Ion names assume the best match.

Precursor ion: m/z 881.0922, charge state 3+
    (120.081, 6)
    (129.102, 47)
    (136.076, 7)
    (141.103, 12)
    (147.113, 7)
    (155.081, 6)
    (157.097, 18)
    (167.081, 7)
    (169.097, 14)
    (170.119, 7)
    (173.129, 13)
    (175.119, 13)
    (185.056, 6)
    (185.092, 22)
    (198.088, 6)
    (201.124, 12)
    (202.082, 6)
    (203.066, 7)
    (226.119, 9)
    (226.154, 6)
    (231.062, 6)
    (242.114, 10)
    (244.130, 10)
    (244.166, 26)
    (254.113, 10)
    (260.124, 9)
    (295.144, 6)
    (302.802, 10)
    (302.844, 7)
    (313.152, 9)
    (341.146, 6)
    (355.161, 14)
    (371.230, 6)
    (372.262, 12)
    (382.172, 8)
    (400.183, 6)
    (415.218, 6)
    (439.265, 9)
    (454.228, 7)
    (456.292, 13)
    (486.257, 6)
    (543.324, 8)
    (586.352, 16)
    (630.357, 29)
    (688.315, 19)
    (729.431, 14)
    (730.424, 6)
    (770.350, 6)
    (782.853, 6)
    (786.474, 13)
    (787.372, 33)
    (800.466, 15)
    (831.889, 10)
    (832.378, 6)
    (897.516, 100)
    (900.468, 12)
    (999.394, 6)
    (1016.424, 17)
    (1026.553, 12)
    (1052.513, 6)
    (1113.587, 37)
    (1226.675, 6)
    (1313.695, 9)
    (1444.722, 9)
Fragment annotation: y1 = 175.119; y4 = 456.292; y5 = 543.324; y6 = 630.357; y7 = 729.431; y8 = 800.466; y9 = 897.516; y10 = 1026.553; y11 = 1113.587; y12 = 1226.675; y13 = 1313.695; b2 = 185.092; b3 = 242.114; b10 = 1016.424; y4-NH3 = 439.265; b2-H2O = 167.081; b10-NH3 = 999.394; a2 = 157.097; int PA-CO = 141.103; int PG = 155.081; int PA = 169.097; int SL-CO = 173.129; int SD-H2O = 185.056; int SL = 201.124; int SD = 203.066; int DK = 244.130; int PSQ = 313.152; int PSQS = 400.183
Call: SPGSSDKENNPSQSLSEPAVSSPLAR
Certainty: almost certain
Monoisotopic mass: 2640.2627 Da | Mass error: -3.0 ppm | Bond coverage: 14 of 25 | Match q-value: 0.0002 | Source protein: Nucleolar protein Dnt1-like N-terminal domain-containing protein (CNMCM8927_007152, A0AAN5YSF5) | Residues: 432-457 | Residues whose order the peaks leave open: S1-P2, S4-N10, P11-Q13, P23-A25

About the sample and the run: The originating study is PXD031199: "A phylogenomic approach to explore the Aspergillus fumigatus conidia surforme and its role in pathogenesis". The sample: material: conidial surface peptides (trypsin shaving); medium: potato dextrose agar. Proteins were subjected to digestion with trypsin. Measurements were performed with Q Exactive HF as the instrument.